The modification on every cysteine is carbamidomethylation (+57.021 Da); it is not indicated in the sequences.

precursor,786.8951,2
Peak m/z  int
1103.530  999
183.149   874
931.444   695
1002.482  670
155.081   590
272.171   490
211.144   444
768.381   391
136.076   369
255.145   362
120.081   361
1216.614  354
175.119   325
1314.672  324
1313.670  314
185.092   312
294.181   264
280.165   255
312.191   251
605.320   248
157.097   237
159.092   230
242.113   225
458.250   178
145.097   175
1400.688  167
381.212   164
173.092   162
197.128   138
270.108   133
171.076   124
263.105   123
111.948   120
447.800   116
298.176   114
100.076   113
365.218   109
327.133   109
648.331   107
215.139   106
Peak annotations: 175.119: y1, 272.171: y2, 458.250: y3, 605.320: y4, 768.381: y5, 931.444: y6, 1002.482: y7, 1103.530: y8, 1216.614: y9, 1313.670: y10, 1400.688: y11, 173.092: b2, 255.145: y2-NH3, 648.331: y10-H2O++, 155.081: b2-H2O, 242.113: b3-H2O, 145.097: a2, 157.097: int SP-CO, 183.149: int PL-CO, 185.092: int SP, 197.128: int LT-H2O, 211.144: int PL, 215.139: int LT, 280.165: int SPL-H2O, 294.181: int PLT-H2O, 298.176: int SPL, 312.191: int PLT, 327.133: int YY, 120.081: imm F, 136.076: imm Y, 159.092: imm W, 1314.672: y10 iso1
Proposed sequence: ATSPLTAYYFWPR - 99%
Modifications: none
Chemical formula: C77H105N17O19
Mass error: -1.0 ppm
Explained intensity: 92%
Protein match: Probable small ribosomal subunit protein cS23 (mut3G, O05161)
Position in protein: 39-51
Taxon: Synechococcus elongatus
Precursor neutral mass: 1571.776 Da

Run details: Organism of origin: Synechococcus elongatus PCC 7942 = FACHB-805. Sample conditions: strain: PCC 7942; material: isolated thylakoid membranes; genotype: wild type; medium: BG11; treatment: growth light (40 µmol photons m-2 s-1); time: 14 days. The proteins were cleaved with trypsin. Instrument | Q Exactive.